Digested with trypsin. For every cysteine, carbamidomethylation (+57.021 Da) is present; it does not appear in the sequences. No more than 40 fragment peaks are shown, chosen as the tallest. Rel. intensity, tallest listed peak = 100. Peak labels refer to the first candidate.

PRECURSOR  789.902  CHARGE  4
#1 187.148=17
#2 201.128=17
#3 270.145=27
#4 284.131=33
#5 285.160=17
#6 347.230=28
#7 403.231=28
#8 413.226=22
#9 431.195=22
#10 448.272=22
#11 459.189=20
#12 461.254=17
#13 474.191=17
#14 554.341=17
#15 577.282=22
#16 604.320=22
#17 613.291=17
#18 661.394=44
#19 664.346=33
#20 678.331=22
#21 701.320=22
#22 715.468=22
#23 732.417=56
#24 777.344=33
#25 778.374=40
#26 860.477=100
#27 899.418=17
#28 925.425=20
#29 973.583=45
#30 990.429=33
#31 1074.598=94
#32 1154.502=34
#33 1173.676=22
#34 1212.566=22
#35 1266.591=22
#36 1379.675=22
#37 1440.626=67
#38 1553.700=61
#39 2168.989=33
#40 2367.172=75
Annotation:
y3 +SIK: 347.230
y4 +T: 448.272
y6 +NV: 661.394
y7 +A: 732.417
y8 +Q: 860.477
y9 +L: 973.583
y10 +T: 1074.598
y11 +V: 1173.676
b6: 664.346
b11: 1212.566
b13 +ID: 1440.626
b14 +I: 1553.700
b14 2+: 777.344
b3-H2O: 270.145
internal PADF: 431.195
Assignment: SSIYGRPGACYIDIPADFVTLQANVTSIK 90%
Mods: only the fixed ones
Formula: C141H222N36O44S
Calculated mass: 3155.5961 Da
Bonds covered: 12 of 28
Order taken from the database: S1-R6, P7-Y11, I12-D13, P15-F18, N24-V25, S27-K29